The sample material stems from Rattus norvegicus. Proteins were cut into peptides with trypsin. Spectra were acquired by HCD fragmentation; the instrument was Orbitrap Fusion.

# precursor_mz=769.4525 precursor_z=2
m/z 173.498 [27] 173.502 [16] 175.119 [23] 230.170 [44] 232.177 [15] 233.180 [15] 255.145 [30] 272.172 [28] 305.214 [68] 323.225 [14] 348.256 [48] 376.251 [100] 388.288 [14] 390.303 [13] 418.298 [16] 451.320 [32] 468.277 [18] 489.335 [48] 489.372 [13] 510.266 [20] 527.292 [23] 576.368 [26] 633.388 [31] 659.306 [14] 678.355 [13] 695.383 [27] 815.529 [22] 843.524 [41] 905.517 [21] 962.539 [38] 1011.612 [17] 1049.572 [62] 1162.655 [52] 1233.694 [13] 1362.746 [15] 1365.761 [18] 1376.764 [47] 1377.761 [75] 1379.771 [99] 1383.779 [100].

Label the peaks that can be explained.
y1 +R (175.119) | y2 +P (272.172) | y5 +PAS (527.292) | y7 +PA (695.383) | y9 +PL (905.517) | y10 +G (962.539) | y11 +S (1049.572) | y12 +I (1162.655) | b1 +(+304.21)-A (376.251) | b2 +I (489.335) | b3 +S (576.368) | b4 +G (633.388) | b6 +PL (843.524) | b8 +PA (1011.612) | y2-NH3 (255.145) | y5-NH3 (510.266) | y7-NH3 (678.355) | a1 (348.256) | a6 (815.529) | whole tag (305.214)

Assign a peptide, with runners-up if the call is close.
1. (+304.21)-AISGPLPAPASPR	99%

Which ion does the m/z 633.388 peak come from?
Ion b4 is the peak at m/z 633.388: the first 4 residues (AISG), charge 1+.